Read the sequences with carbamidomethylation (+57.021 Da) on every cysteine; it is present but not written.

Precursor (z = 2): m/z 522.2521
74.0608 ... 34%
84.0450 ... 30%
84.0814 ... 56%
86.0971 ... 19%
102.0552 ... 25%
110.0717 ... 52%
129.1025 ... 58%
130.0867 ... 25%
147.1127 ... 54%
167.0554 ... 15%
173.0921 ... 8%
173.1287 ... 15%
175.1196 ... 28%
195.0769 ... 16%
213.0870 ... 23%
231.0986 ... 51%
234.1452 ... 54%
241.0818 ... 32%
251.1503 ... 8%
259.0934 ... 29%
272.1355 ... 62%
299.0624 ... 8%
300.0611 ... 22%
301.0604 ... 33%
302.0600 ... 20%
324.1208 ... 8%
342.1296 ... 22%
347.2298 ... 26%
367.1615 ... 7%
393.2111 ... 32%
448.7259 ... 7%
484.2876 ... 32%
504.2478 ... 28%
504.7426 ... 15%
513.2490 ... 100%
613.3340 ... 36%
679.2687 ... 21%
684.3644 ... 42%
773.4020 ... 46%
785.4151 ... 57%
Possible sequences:
1. EETAEHLSK (prob. 0.99)
Error: -3.3 ppm
Bonds covered: 7 of 8
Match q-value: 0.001
Residues whose order the peaks leave open: none
Labelled peaks: imm T at 74.06, imm E-H2O at 84.05, imm K-NH3 at 84.08, imm L/I at 86.10, a1 at 102.06, imm H at 110.07, y1-H2O at 129.10, y1-NH3 at 130.09, y1 at 147.11, internal TA at 173.09, a2 at 231.10, y2 at 234.15, b2-H2O at 241.08, internal HL at 251.15, b2 at 259.09, b3-H2O at 342.13, y3 at 347.23, y7 2+ at 393.21, y8-H2O 2+ at 448.73, y4 at 484.29, precursor-H2O 2+ at 513.25, y5 at 613.33, b6-H2O at 679.27, y6 at 684.36, y7 at 785.42

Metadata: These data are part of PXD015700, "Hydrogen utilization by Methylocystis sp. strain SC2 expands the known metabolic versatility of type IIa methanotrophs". This sample is of Methylocystis hydrogenophila origin. The sample: strain: SC2; material: cells. For digestion, trypsin was used. The peptides were measured on Q Exactive.